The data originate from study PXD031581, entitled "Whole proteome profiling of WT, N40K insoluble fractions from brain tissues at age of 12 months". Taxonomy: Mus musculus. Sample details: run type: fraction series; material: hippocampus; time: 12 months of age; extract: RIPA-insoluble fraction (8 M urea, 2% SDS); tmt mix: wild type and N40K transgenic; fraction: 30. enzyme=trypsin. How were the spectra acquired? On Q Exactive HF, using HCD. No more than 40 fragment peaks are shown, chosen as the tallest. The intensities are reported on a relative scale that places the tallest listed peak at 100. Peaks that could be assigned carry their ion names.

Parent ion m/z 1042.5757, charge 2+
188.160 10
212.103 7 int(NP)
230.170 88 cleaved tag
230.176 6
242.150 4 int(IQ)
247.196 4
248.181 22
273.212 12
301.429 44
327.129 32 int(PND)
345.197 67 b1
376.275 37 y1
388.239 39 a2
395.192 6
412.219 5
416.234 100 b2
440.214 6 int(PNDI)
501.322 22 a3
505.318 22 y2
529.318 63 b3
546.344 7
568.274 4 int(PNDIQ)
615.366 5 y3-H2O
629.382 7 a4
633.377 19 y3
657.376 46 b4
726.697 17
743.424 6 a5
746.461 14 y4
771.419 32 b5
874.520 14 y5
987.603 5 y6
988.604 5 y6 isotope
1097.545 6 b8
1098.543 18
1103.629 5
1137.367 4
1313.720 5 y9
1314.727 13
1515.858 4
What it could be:
- (+229.16)-DAIQNPNDIQLQEK(+229.16) (99%)
Modifications: a TMT 6/10/11-plex tag on the N-terminus and a TMT 6/10/11-plex tag on K14 | Molecular formula: C84[13C]8H152N22[15N]2O30 | Calculated mass: 2083.1315 Da | Bond coverage: 11 of 13 | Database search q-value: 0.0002